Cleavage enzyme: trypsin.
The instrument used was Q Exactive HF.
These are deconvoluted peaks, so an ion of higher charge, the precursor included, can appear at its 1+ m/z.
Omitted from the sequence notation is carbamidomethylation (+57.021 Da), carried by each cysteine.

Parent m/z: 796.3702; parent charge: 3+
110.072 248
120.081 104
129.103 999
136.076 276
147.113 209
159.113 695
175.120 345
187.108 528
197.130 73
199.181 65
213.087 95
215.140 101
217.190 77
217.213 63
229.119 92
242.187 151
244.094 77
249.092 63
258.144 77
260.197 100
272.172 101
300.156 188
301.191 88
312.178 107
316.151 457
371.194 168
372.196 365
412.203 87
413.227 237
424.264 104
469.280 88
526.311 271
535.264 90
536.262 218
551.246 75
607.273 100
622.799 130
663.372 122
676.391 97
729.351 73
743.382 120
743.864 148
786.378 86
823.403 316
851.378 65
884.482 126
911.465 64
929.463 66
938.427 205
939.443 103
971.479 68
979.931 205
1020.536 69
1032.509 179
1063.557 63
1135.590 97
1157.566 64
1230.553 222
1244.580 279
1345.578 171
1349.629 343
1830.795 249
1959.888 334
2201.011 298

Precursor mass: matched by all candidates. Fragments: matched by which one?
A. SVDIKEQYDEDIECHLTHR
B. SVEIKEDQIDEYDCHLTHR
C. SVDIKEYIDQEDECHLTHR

Option B. Matches among the b and y ions: 9 for A, 19 for B and 9 for C.

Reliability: 0.99
Fragment assignments: 110.072 -> immonium H, 136.076 -> immonium Y, 159.113 -> a2+, 175.120 -> y1+, 187.108 -> b2+, 197.130 -> int LT-H2O, 215.140 -> int LT, 229.119 -> int VE, 242.187 -> int IK, 244.094 -> int DQ, 258.144 -> int KE, 312.178 -> y2+, 316.151 -> b3+, 412.203 -> y6++, 413.227 -> y3+, 526.311 -> y4+, 551.246 -> y8++, 663.372 -> y5+, 823.403 -> y6+, 851.378 -> y13++, 911.465 -> b8-H2O+, 929.463 -> b8+, 938.427 -> y7+, 979.931 -> y15++, 1157.566 -> b10+, 1230.553 -> y9+, 1345.578 -> y10+, 1830.795 -> y14+, 2201.011 -> y17+